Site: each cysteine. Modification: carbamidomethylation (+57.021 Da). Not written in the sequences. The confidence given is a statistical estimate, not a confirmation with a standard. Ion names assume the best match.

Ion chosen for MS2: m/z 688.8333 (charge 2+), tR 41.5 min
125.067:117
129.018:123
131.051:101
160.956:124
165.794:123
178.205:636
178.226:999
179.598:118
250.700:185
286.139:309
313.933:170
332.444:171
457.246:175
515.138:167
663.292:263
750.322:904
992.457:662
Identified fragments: b3 = 286.139 | y5 = 663.292 | y6 = 750.322 | y7 = 992.457
Candidate: GLDVK(gg)SEACQR (confidence 90%)
Elemental formula: C54H93N19O21S; Calculated monoisotopic mass: 1375.6514 Da; Precursor mass error: +0.5 ppm; Explained intensity: 40%; Backbone bonds with an ion: 4 of 10; Observed mass: 1375.652 Da; Order not fixed by the main ion series: G1-D3, E7-R11

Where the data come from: The sample material stems from Homo sapiens. Conditions of this sample: strain: HEK293T; material: cells; genotype: mysterin ATPase mutant (K2426A/K2775A) overexpression; extract: K-ε-GG ubiquitin remnant peptide enrichment. For digestion, trypsin was used. Which instrument and fragmentation? Orbitrap Fusion Lumos and HCD.